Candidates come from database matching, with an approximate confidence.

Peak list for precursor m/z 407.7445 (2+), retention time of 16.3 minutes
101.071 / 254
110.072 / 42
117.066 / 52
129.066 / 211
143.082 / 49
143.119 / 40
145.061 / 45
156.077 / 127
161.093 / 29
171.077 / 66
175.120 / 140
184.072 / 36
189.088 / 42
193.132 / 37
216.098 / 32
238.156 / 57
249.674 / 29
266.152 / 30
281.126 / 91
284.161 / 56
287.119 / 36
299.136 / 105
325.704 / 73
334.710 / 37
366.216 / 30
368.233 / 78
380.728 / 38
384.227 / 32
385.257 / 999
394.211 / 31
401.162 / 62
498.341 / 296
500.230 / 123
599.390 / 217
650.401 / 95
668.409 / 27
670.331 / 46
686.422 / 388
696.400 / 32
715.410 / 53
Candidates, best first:
1. GASTIPLR: firm
Modifications: none
Monoisotopic mass: 813.4709 Da
Error: +4.4 ppm
Share of listed intensity explained: 69%
Observed mass: 813.474 Da
Cleavage: one end was not made by the enzyme
Residues the ladder does not order: G1-A2, P6-L7
Peak assignments: a2 = 101.071 | b2 = 129.066 | int ST-28 = 161.093 | int ST-18 = 171.077 | y1 = 175.120 | int ST = 189.088 | b3 = 216.098 | y4^2 = 249.674 | b4-18 = 299.136 | y6-18^2 = 334.710 | y3-17 = 368.233 | y3 = 385.257 | y4 = 498.341 | y5 = 599.390 | y6-18 = 668.409 | y6 = 686.422

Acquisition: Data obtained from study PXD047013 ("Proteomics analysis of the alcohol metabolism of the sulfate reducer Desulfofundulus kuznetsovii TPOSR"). Species: Desulfofundulus sp. TPOSR. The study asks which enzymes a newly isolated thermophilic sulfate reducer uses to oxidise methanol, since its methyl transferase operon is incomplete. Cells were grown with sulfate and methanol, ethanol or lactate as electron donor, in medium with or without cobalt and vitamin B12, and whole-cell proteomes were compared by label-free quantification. The sample: strain: TPOSR (DSM 110707); genome: GCF_011393055.1; material: cells; treatment: lactate (20 mM) as electron donor; time: mid-exponential phase. Digestion protease: trypsin. The measurements used Orbitrap Exploris 480 as the mass spectrometer and HCD for fragmentation.